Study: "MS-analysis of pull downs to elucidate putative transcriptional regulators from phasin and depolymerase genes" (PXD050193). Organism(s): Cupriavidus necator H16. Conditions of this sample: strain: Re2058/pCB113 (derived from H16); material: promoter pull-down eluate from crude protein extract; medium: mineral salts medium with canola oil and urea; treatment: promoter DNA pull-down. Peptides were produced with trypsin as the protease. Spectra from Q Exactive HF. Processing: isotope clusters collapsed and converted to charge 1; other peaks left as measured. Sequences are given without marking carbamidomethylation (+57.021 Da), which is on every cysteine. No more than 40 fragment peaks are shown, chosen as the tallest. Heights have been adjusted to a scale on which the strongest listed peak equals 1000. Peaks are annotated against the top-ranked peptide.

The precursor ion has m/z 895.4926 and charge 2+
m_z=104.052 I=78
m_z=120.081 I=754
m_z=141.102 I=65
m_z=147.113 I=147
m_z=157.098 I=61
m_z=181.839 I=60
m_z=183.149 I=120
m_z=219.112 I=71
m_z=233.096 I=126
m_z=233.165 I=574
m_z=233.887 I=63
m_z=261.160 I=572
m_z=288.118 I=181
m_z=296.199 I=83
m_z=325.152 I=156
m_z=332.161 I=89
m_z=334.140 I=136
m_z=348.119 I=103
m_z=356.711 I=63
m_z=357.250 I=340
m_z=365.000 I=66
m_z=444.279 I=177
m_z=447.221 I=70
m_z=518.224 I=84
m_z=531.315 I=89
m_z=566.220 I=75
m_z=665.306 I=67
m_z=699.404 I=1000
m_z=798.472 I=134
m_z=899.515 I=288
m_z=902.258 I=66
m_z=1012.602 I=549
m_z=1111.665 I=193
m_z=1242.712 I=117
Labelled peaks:
| m/z | ion |
|---|---|
| 147.11 | y1 +K |
| 357.25 | y3 +PI |
| 444.28 | y4 +S |
| 531.32 | y5 +S |
| 699.40 | y7 +PA |
| 798.47 | y8 +V |
| 899.52 | y9 +T |
| 1012.60 | y10 +I |
| 1111.67 | y11 +V |
| 1242.71 | y12 +M |
| 261.16 | b2 +LF |
| 447.22 | b4 +AD |
| 233.17 | a2 |
| 219.11 | internal FA |
| 233.10 | internal TM |
| 288.12 | internal ADT |
| 332.16 | internal TMV |
| 334.14 | internal FAD |
| 104.05 | M immonium |
| 120.08 | F immonium |
Proposed peptide: LFADTMVITVPASSPIK
Conf.: 99%
Could also be: nothing close
Chemical formula: C82H136N18O24S
Monoisotopic mass: 1788.9696 Da
Intensity explained: 83%
Bond coverage: 12 of 16
Protein: Probable extra-cytoplasmic solute receptor,putative component of transport system, tripartite tricarboxylate transport (TTT) family (H16_A3718, Q0K5E7)
Residues: 122-138
Taxon: Cupriavidus necator
Precursor neutral mass: 1788.971 Da